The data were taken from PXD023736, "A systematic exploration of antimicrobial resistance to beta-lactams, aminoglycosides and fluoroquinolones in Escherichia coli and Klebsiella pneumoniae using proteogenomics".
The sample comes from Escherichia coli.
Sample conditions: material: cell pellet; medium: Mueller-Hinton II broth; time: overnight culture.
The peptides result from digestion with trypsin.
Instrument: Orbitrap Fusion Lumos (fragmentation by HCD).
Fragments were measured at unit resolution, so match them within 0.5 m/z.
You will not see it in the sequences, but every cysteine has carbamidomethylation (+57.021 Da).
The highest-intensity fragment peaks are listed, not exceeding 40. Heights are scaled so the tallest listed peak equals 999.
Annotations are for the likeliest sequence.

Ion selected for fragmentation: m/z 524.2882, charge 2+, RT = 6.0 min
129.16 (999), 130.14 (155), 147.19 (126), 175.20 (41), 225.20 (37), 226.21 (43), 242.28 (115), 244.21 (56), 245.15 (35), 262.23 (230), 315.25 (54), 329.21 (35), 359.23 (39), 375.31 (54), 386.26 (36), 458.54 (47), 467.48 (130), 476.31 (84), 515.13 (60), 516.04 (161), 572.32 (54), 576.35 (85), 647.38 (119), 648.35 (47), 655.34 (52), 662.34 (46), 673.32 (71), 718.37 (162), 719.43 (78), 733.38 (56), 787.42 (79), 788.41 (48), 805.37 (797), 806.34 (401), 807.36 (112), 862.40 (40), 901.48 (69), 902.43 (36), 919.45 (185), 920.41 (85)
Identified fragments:
y1 +K	147.19
y2 +D	262.23
y3 +I	375.31
y4 +T	476.31
y6 +SV	662.34
y7 +A	733.38
y8 +E	862.40
y9 +G	919.45
b3 +KGE	315.25
b4 +A	386.26
b6 +SV	572.32
b7 +T	673.32
y1-H2O	129.16
y2-H2O	244.21
b7-H2O	655.34
y9 isotope	920.41
Likeliest peptide: KGEASVTIDK
Conf.: near certain, 99%
Calculated monoisotopic mass: 1046.5608 Da
Error: +1.0 ppm
Backbone bonds with an ion: 8 of 9
From protein: Protein/nucleic acid deglycase 2 (yhbO, P45470)
Location: 47-56
Taxon: Escherichia coli
Stretches of unproven order: S5-V6